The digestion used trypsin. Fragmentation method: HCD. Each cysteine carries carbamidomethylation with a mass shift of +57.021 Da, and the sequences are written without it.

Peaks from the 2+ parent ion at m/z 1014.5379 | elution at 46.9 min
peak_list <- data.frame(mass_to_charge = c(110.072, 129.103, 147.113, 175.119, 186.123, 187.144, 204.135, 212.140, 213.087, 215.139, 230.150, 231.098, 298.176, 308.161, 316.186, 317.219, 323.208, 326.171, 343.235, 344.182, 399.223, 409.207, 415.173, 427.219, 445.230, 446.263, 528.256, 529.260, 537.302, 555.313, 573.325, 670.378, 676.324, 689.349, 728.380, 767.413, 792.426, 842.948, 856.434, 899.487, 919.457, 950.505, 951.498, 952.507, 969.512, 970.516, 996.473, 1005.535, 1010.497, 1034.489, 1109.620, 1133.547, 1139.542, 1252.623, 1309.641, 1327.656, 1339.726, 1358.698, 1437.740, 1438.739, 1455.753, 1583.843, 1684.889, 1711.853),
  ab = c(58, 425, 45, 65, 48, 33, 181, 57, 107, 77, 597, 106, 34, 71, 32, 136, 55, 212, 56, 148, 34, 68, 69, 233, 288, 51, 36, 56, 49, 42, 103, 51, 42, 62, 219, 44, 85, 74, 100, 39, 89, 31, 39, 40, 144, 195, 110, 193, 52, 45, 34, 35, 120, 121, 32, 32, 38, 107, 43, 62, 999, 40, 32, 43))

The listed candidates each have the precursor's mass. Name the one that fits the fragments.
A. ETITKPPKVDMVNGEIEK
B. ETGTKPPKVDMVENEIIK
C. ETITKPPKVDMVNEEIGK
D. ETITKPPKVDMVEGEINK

ETITKPPKVDMVNEEIGK, option C. Matched b and y ions: 21 for A, 3 for B, 26 for C and 21 for D.

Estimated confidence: very high, 99%
Fragment assignments:
m/z 1455.753: y13
m/z 230.150: int. TK
m/z 129.103: y1-H2O
m/z 445.230: b4
m/z 427.219: b4-H2O
m/z 728.380: y13(2+)
m/z 326.171: b3-H2O
m/z 1005.535: prec-H2O(2+)
m/z 204.135: y2
m/z 344.182: b3
m/z 317.219: y3
m/z 1358.698: y12
m/z 213.087: b2-H2O
m/z 231.098: b2
m/z 573.325: b5
m/z 856.434: b15(2+)
m/z 919.457: y8
m/z 792.426: y14(2+)
m/z 215.139: int. TI
m/z 842.948: y15(2+)
m/z 1438.739: y13-NH3
m/z 689.349: y6
m/z 212.140: int. TK-H2O
m/z 343.235: int. ITK
m/z 323.208: int. KPP
m/z 446.263: y4
m/z 670.378: b6
m/z 537.302: int. PPKVD
m/z 186.123: y2-H2O
m/z 147.113: y1
m/z 1034.489: y9
m/z 1437.740: y13-H2O
m/z 1711.853: b15
m/z 555.313: b10(2+)
m/z 1583.843: y14
m/z 899.487: y16(2+)
m/z 1339.726: b12
m/z 1133.547: y10
m/z 1109.620: b10
m/z 187.144: int. TI-CO
m/z 316.186: a3
m/z 1684.889: y15